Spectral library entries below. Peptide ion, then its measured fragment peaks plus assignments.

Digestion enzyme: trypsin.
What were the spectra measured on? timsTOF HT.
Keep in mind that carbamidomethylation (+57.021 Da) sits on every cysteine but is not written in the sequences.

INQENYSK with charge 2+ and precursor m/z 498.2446
228.136 1 b2
234.146 2 y2
339.166 1 b3-NH3
355.124 2
356.196 2 b3
372.150 2 internal NQE
375.676 2 y6-H2O(2+)
397.208 6 y3
423.189 1
440.209 1
458.200 1
468.207 1 b4-NH3
481.220 2
486.194 3 internal NQEN
490.195 2
494.221 2 y4-NH3
507.221 1
511.251 19 y4
517.190 3
581.253 2
604.241 2
614.223 1
622.242 1
622.263 3
622.277 2
622.287 2 y5-H2O
632.234 2
640.296 30 y5
649.258 4
649.276 2
651.259 1
702.234 1
719.266 2
733.311 2
734.348 1 a6
745.315 1 b6-NH3
750.345 8 y6-H2O
751.327 20 y6-NH3
762.337 1 b6
768.352 53 y6
771.287 2
778.339 3
789.307 1
806.336 4
813.309 1
830.316 1
830.328 5
847.351 13
847.358 3
848.345 17
864.421 3
865.369 24 y7-NH3
874.389 1
876.343 2
882.396 100 y7
893.366 7
916.414 2
933.432 3
943.409 1
944.400 1
950.467 1
977.453 9
995.482 11 precursor
Conf.: confident, 99%

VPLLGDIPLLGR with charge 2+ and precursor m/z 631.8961
263.137 11
263.145 4
264.146 5
310.211 6 b3
324.228 11 internal PLL
340.183 4
341.194 3
362.759 4
363.176 6
395.304 9 a4
423.299 7 b4
441.231 4
447.224 13
497.280 5
555.362 31 y5
588.269 3
590.279 3
609.356 3
622.884 5 precursor-H2O(2+)
668.446 30 y6
680.423 3
680.436 6
701.341 3
702.360 10
716.398 4
783.471 9 y7
815.436 12
815.454 3
829.470 5
840.496 69 y8
841.487 7
930.525 8
953.580 45 y9
999.523 4
1043.603 4
1066.656 16 y10
1163.718 95 y11
1262.784 100 precursor
Conf.: confident, 99%